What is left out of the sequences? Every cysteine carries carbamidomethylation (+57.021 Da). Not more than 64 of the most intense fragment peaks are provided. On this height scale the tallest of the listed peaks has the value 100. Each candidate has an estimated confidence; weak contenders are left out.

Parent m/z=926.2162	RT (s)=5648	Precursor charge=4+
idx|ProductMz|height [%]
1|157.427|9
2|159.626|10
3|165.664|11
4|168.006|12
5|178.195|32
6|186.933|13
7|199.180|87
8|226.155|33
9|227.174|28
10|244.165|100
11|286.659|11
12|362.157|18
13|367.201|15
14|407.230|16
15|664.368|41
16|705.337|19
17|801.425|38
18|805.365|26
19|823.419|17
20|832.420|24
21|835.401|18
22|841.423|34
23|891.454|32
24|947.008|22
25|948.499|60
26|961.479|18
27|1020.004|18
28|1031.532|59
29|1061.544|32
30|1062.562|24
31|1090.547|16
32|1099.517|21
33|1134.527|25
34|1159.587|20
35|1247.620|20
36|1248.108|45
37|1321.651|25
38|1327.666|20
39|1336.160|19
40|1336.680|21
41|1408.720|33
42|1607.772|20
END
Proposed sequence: LISEQVSHHPPISAFHAEGLNNDFIFHGSIYPK
How sure: 90%
Could also be: none in contention
Formula: C171H249N45O48
Explained intensity: 51%
Bonds covered: 9 of 32
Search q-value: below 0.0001
Protein: Oxysterol-binding protein-related protein 1 (OSBPL1A, Q9BXW6)
Residues: 644-676
Species: Homo sapiens
Observed mass: 3700.836 Da
Residues the ladder does not order: S3-H9, P10-H16, A17-D23, F24-I25, G28-I30, P32-K33
Peaks accounted for:
199.180,a2
226.155,y2-H2O
227.174,b2
244.165,y2
362.157,int(SHH)
407.230,y3
664.368,y6
801.425,y7
948.499,y8
961.479,y17^2
1031.532,b9
1247.620,b23^2
1327.666,y24-NH3^2
1336.160,y24^2
1408.720,b13-NH3

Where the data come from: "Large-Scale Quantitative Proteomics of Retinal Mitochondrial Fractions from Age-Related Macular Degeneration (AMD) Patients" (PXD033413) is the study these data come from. This one is from Homo sapiens. Sample details: material: retinal pigment epithelium, organelle-enriched fraction; clinical group: no AMD (Minnesota Grading System stage 1). Digest: trypsin. The mass spectrometer was Orbitrap Fusion Lumos.